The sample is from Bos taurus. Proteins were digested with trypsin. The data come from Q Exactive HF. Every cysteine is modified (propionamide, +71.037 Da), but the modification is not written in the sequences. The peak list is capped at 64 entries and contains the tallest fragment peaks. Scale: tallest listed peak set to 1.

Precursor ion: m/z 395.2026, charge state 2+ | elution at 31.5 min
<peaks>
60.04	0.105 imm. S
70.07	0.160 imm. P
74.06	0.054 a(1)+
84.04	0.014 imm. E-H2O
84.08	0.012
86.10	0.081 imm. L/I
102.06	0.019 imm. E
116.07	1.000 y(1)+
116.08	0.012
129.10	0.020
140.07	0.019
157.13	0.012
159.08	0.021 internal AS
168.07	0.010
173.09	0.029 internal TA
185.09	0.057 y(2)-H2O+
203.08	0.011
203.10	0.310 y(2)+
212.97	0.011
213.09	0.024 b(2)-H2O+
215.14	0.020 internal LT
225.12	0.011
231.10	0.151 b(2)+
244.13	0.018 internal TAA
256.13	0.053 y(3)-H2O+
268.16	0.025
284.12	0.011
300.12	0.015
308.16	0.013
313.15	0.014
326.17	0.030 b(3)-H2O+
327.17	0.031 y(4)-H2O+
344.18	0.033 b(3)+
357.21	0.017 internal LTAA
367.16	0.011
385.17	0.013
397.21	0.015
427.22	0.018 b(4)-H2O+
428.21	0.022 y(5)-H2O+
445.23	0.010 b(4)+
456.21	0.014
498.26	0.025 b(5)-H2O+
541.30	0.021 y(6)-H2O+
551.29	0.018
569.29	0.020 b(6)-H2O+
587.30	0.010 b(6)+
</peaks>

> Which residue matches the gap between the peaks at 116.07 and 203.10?
The gap is 87.03, which matches serine (S), residue mass 87.03.

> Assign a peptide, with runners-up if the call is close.
TELTAASP
Assignment confidence: 99%

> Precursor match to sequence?
Compared with the calculated m/z (395.2031), the error amounts to -1.2 ppm.

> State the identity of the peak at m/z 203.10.
Peak m/z 203.10 -> y(2)+: the last 2 residues (SP), charge 1+.

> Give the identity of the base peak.
The peak at m/z 116.07 is assigned to y(1)+, which represents the last residue (P), charge 1+.

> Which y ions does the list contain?
y1 and y2.